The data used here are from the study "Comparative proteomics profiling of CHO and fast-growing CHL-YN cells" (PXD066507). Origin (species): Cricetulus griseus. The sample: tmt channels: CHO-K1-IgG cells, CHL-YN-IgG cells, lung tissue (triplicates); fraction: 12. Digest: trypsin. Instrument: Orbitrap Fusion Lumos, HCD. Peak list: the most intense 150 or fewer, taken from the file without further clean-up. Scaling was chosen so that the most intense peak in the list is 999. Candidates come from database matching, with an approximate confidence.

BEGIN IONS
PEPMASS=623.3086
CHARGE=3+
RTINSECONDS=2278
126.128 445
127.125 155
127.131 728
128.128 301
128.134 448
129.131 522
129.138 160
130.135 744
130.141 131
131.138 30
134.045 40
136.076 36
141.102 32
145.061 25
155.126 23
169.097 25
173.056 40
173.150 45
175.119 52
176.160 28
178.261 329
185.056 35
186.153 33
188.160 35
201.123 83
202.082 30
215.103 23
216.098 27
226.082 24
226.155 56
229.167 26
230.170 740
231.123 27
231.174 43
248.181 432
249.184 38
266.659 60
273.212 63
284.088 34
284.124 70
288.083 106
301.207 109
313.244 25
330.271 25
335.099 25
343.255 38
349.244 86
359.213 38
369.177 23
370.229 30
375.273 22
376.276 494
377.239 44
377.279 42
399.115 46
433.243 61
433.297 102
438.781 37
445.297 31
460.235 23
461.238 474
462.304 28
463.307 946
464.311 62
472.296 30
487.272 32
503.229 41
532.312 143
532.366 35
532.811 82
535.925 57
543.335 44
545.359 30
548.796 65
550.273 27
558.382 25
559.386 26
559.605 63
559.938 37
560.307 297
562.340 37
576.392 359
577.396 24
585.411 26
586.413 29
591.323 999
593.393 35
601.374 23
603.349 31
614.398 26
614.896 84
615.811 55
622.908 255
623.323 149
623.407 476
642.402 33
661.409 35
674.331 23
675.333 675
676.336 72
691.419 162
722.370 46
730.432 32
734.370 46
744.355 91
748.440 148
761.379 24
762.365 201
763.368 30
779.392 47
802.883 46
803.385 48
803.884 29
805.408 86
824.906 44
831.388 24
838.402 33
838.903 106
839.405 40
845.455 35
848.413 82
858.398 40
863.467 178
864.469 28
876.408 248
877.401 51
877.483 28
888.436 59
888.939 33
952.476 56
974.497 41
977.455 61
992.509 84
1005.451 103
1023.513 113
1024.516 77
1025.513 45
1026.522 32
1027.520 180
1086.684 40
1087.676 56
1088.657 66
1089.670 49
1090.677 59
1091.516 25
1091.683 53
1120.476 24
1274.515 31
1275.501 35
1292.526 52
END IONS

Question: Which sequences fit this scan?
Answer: [+229.1629]-AC[+57.0215]VDSNEN[+0.9840]GDLSK[+229.1629]
Match confidence: 0.99
Could also be: none

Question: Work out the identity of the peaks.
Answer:
mz,ion
126.13,reporter
127.13,reporter
127.13,reporter
128.13,reporter
128.13,reporter
129.13,reporter
129.14,reporter
130.14,reporter
130.14,reporter
131.14,reporter
145.06,int(N[+0.9840]G-CO)
173.06,int(N[+0.9840]G)
201.12,int(LS)
202.08,int(SN)
215.10,int(VD)
230.17,whole tag
231.17,whole tag iso1
273.21,a1+
288.08,int(N[+0.9840]GD)
301.21,b1+
376.28,y1+
377.28,y1+ iso1
433.24,a2+
445.30,y2-H2O+
461.24,b2+
463.31,y2+
464.31,y2+ iso1
532.31,a3+
558.38,y3-H2O+
560.31,b3+
576.39,y3+
577.40,y3+ iso1
675.33,b4+
676.34,b4+ iso1
691.42,y4+
730.43,y5-H2O+
734.37,a5+
744.36,b5-H2O+
748.44,y5+
762.37,b5+
763.37,b5+ iso1
845.46,y6-H2O+
848.41,a6+
858.40,b6-H2O+
863.47,y6+
864.47,y6+ iso1
876.41,b6+
974.50,y7-H2O+
977.46,a7+
992.51,y7+
1005.45,b7+
1120.48,b8+
1274.52,b10-H2O+
1275.50,b10-NH3+
1292.53,b10+

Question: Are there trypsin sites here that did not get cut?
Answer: No missed cleavages.

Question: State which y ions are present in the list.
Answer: y1, y2, y3, y4, y5, y6 and y7.

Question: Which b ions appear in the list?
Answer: b1, b2, b3, b4, b5, b6, b7, b8 and b10.